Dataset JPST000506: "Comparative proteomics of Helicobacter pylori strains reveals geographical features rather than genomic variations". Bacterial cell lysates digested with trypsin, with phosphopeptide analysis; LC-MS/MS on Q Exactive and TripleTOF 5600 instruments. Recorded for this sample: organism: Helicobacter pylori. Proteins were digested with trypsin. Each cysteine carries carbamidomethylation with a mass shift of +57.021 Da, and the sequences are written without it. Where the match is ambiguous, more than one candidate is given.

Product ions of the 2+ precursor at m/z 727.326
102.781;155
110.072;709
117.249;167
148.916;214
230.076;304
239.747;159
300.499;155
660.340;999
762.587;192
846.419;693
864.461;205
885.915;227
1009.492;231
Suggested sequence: NDSQYWGAQTQR [90%]
Modified residues: none; Formula: C61H88N20O22; Matched intensity: 50%; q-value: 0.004; Source protein: Fumarate hydratase class II (fumC, O25883); Protein positions: 16-27; Cleavage: one end was not made by the enzyme
Peak labels: 660.340 (y6), 846.419 (y7), 1009.492 (y8), 230.076 (b2)